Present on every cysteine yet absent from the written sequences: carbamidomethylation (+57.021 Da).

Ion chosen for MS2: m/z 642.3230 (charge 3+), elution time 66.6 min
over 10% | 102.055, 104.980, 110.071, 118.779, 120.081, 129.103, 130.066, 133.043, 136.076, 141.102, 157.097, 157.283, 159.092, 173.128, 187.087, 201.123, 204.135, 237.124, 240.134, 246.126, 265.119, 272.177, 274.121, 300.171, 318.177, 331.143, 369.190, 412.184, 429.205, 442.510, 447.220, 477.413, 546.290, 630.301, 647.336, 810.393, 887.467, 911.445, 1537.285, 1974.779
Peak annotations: 102.055 -> E immonium | 129.103 -> y1-H2O | 133.043 -> C(cam) immonium | 136.076 -> Y immonium | 157.097 -> internal GV | 159.092 -> W immonium | 173.128 -> internal VT-CO | 201.123 -> internal VT | 204.135 -> y2 | 237.124 -> internal TY-CO | 246.126 -> internal CL-CO | 265.119 -> internal TY | 272.177 -> a2 | 274.121 -> internal CL | 300.171 -> b2 | 318.177 -> y3 | 331.143 -> internal CLG | 429.205 -> y4-H2O | 447.220 -> y4 | 546.290 -> y5 | 630.301 -> b5 | 647.336 -> y6 | 810.393 -> y7 | 911.445 -> y8
Candidate sequences:
1. LWCLGVEGVTYTVENGK	99%
Mods: only the fixed ones | Precursor error: +3.7 ppm | Cleavages seen: 9 of 16 | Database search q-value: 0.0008 | Residues whose order the peaks leave open: L1-W2, C3-G5, V6-V9, G16-K17

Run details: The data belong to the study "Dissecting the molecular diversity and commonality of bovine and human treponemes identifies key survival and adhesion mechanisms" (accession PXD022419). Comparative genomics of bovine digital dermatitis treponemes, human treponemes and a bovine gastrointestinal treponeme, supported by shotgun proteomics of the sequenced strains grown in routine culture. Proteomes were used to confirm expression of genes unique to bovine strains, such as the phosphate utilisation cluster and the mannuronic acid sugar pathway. The sample: material: cell pellet. Proteolysis was carried out with trypsin. Mass spectrometer used: Q Exactive.